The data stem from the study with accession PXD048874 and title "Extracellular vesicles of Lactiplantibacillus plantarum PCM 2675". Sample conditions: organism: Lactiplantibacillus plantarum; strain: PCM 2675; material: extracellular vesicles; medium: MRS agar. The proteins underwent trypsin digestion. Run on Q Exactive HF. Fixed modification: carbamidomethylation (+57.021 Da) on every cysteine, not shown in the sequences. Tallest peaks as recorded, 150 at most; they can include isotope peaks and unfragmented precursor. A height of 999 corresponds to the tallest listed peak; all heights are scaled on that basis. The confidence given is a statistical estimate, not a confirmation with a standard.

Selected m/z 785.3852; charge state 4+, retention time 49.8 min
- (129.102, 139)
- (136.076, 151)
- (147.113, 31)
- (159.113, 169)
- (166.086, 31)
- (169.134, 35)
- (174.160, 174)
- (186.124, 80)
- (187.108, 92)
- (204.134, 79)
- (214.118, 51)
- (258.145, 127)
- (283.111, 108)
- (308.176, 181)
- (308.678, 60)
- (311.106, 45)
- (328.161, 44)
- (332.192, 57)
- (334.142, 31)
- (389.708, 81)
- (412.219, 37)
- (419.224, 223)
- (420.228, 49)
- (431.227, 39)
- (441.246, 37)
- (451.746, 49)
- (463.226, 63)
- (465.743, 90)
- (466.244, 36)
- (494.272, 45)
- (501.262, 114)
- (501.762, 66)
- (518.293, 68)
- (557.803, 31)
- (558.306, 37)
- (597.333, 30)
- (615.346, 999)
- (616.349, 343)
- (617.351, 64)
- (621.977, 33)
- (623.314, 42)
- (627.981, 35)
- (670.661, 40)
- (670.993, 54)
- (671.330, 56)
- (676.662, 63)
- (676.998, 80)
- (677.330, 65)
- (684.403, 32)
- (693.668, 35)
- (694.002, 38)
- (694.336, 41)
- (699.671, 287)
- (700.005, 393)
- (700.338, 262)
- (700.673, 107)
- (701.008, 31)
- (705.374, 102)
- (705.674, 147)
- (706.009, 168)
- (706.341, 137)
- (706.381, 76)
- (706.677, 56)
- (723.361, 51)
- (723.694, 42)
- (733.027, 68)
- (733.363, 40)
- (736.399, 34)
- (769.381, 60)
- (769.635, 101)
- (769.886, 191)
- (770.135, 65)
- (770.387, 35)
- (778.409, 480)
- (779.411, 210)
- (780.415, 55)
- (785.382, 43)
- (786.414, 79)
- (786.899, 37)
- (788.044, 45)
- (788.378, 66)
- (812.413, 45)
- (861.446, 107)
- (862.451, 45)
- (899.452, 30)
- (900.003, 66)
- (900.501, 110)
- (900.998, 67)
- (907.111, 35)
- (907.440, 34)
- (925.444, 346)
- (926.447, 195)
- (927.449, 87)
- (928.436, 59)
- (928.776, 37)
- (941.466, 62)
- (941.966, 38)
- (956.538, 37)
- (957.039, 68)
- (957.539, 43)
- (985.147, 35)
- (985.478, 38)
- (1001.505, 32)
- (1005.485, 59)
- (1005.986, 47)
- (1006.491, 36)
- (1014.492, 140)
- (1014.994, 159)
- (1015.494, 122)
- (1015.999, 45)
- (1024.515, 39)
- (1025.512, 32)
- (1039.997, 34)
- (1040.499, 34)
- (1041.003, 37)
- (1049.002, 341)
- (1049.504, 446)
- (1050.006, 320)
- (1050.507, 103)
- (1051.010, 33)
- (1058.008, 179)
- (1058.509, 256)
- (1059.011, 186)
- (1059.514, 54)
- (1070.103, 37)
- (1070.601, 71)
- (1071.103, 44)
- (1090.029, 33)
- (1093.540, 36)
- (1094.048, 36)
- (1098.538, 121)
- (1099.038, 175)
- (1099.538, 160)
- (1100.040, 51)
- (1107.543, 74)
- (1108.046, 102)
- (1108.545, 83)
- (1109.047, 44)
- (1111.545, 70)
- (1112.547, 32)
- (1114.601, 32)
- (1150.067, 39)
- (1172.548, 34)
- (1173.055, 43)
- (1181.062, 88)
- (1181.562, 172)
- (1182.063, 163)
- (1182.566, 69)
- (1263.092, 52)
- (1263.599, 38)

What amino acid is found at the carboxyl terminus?
Lysine, K.

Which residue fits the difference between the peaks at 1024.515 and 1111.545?
The match is serine (S): gap 87.030, residue mass 87.032.

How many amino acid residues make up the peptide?
30 residues.

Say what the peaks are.
147.11 is y1, 204.13 is y2, 332.19 is y3, 419.22 is y4, 518.29 is y5, 615.35 is y6, 308.18 is y6 2+, 778.41 is y7, 389.71 is y7 2+, 925.44 is y8, 463.23 is y8 2+, 1024.52 is y9, 1111.55 is y10, 187.11 is b2, 258.15 is b3, 494.27 is b5, 623.31 is b6, 736.40 is b7, 465.74 is b9 2+, 501.26 is b10 2+, 1114.60 is b11, 557.80 is b11 2+, 812.41 is b16 2+, 899.45 is b18 2+, 1014.49 is b20 2+, 676.66 is b20 3+, 1058.01 is b21 2+, 705.67 is b21 3+, 1107.54 is b22 2+, 1181.06 is b23 2+, 129.10 is y1-H2O, 186.12 is y2-H2O, 597.33 is y6-H2O, 861.45 is y8-CH4SO, 431.23 is y8-CH4SO 2+, 1093.54 is y10-H2O, 1005.49 is b20-H2O 2+, 1049.00 is b21-H2O 2+, 1098.54 is b22-H2O 2+, 159.11 is a2, 769.38 is p-CH4SO 4+, 785.38 is p 4+, 283.11 is M[Oxidation]Y-CO internal, 311.11 is M[Oxidation]Y internal, 334.14 is SVM[Oxidation] internal, 412.22 is PVSQ internal, 136.08 is imm. Y, 308.68 is y6 2+ 13C, 420.23 is y4 13C, 466.24 is b9 2+ 13C, 501.76 is b10 2+ 13C, 558.31 is b11 2+ 13C, 616.35 is y6 13C, 617.35 is y6 13C2, 677.00 is b20 3+ 13C, 677.33 is b20 3+ 13C2, 706.01 is b21 3+ 13C, 706.34 is b21 3+ 13C2, 706.68 is b21 3+ 13C3, 769.64 is p-CH4SO 4+ 13C, 769.89 is p-CH4SO 4+ 13C2, 770.14 is p-CH4SO 4+ 13C3, 779.41 is y7 13C, 780.42 is y7 13C2, 862.45 is y8-CH4SO 13C, 926.45 is y8 13C, 927.45 is y8 13C2, 1005.99 is b20-H2O 2+ 13C, 1006.49 is b20-H2O 2+ 13C2, 1014.99 is b20 2+ 13C, 1015.49 is b20 2+ 13C2, 1016.00 is b20 2+ 13C3, 1025.51 is y9 13C, 1049.50 is b21-H2O 2+ 13C, 1050.01 is b21-H2O 2+ 13C2, 1050.51 is b21-H2O 2+ 13C3, 1058.51 is b21 2+ 13C, 1059.01 is b21 2+ 13C2, 1059.51 is b21 2+ 13C3, 1099.04 is b22-H2O 2+ 13C, 1099.54 is b22-H2O 2+ 13C2, 1100.04 is b22-H2O 2+ 13C3, 1108.05 is b22 2+ 13C, 1108.55 is b22 2+ 13C2, 1109.05 is b22 2+ 13C3, 1112.55 is y10 13C, 1181.56 is b23 2+ 13C, 1182.06 is b23 2+ 13C2, 1182.57 is b23 2+ 13C3

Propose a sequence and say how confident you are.
SVAVHELGHALGLDHSSSTESVM[Oxidation]YPVSQGK
Certainty: very strong

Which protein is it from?
Metalloproteinase (NAB2_0129, A0AAP1JIH3, Lactiplantibacillus plantarum), residues 218 to 247; number of other genes with the same peptide: 3.

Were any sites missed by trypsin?
No site was missed.

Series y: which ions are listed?
y1, y2, y3, y4, y5, y6, y7, y8, y9 and y10.

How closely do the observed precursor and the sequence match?
The deviation from the calculated m/z of 785.3845 is +0.9 ppm.